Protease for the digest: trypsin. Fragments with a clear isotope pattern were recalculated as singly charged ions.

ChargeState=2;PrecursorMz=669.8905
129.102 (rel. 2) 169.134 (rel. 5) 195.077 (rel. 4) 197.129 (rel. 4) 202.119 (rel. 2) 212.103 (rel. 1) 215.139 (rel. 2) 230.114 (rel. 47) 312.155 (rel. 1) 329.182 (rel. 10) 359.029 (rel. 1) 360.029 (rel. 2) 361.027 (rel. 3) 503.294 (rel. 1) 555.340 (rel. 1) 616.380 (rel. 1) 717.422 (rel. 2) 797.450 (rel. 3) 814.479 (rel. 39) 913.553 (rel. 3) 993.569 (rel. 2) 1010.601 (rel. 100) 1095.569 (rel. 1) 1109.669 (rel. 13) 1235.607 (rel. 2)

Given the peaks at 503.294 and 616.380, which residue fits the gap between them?
Spacing 113.086 -> leucine or isoleucine (L/I), residue mass 113.084.

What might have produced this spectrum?
TQVPVPTISQLR, probability 99%

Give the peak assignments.
169.134: internal VP-CO; 197.129: internal VP; 202.119: a2; 212.103: b2-H2O; 215.139: internal TI; 230.114: b2; 312.155: b3-NH3; 329.182: b3; 503.294: y4; 555.340: y10++; 616.380: y5; 717.422: y6; 797.450: y7-NH3; 814.479: y7; 913.553: y8; 993.569: y9-NH3; 1010.601: y9; 1109.669: y10